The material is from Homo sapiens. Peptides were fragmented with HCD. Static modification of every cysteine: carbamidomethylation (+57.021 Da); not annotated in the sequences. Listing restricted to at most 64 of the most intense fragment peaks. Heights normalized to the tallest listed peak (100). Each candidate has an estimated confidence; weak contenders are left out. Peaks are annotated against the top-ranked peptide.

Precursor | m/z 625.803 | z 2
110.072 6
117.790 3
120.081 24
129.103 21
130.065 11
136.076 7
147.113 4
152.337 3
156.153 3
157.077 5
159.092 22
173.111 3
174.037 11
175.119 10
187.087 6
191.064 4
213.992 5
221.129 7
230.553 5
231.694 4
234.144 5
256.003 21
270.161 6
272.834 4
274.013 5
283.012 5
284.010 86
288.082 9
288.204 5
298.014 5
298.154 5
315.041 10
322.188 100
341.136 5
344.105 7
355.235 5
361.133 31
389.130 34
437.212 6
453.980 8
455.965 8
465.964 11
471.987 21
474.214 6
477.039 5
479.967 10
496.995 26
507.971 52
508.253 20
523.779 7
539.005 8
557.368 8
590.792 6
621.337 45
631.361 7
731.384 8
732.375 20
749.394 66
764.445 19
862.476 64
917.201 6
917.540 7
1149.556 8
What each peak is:
120.08: Imm-F
159.09: Imm-W
175.12: y_1+
322.19: y_2+
355.24: internal LQL
361.13: a_2+
389.13: b_2+
437.21: y_3+
474.21: a_3+
508.25: y_4+
621.34: y_5+
731.38: y_6-H2O+
732.38: y_6-NH3+
749.39: y_6+
862.48: y_7+
Matches:
  (+42.01)-CWLQLADFR | 0.99
Theoretical neutral mass: 1249.5914 Da
Share of listed intensity explained: 48%
Backbone bonds with an ion: 7 of 8
Protein's organism: Homo sapiens
Measured neutral mass: 1249.591 Da
Residues whose order the peaks leave open: C1-W2